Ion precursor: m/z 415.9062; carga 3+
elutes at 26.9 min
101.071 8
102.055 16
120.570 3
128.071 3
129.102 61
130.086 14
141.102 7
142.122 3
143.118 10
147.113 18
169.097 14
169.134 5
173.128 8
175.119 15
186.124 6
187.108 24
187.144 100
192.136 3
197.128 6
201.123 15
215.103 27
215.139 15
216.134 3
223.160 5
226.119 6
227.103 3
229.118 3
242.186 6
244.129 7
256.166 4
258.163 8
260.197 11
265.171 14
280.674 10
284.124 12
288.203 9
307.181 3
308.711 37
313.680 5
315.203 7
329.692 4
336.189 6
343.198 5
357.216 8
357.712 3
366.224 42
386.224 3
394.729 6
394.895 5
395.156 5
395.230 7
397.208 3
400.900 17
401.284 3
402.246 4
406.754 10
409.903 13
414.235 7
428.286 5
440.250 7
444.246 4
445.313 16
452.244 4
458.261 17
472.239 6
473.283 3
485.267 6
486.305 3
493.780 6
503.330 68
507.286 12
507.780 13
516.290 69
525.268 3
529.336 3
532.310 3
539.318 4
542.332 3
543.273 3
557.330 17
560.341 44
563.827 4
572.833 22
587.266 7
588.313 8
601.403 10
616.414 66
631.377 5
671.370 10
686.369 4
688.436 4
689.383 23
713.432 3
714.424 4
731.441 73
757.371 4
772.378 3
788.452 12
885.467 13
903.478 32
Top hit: TLKDVEDK[+57.0215]IK
Confidence in the match: very likely
Chemical formula: C54H96N14O19
Theoretical neutral mass: 1244.6976 Da
Mass error: -0.7 ppm
Backbone bonds with an ion: 9 of 9
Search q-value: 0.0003
Source protein: Mitotic chromosome and X-chromosome-associated protein mix-1 (mix-1, Q09591)
Position in protein: 780-789
Peak assignments: 102.055 = E immonium | 129.102 = y1-H2O | 130.086 = y1-NH3 | 147.113 = y1 | 187.108 = int DV-CO | 187.144 = a2 | 197.128 = b2-H2O | 201.123 = int VE-CO | 215.103 = int DV | 215.139 = b2 | 216.134 = int KD-CO | 223.160 = y3++ | 229.118 = int VE | 242.186 = y2-H2O | 244.129 = int KD | 260.197 = y2 | 280.674 = y4++ | 336.189 = y5-H2O++ | 343.198 = int KDV | 357.216 = int LKD | 394.729 = y6++ | 409.903 = prec-H2O+++ | 414.235 = int DK[+57.0215]I | 428.286 = y3-NH3 | 440.250 = b4-H2O | 445.313 = y3 | 452.244 = y7++ | 458.261 = b4 | 472.239 = int KDVE | 507.286 = y8-H2O++ | 507.780 = y8-NH3++ | 516.290 = y8++ | 529.336 = a5 | 539.318 = b5-H2O | 542.332 = y4-H2O | 543.273 = int EDK[+57.0215]I | 557.330 = b5 | 560.341 = y4 | 563.827 = y9-H2O++ | 572.833 = y9++ | 671.370 = y5-H2O | 686.369 = b6 | 689.383 = y5 | 788.452 = y6 | 885.467 = y7-H2O | 903.478 = y7

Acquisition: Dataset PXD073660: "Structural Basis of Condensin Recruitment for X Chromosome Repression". Source organism: Caenorhabditis elegans. Sample details: treatment: BS3 cross-linking; dose: 0.5 mM BS3; extract: in-gel trypsin digest of cross-linked bands. Proteins were cut into peptides with trypsin. The peptides were measured on Orbitrap Ascend.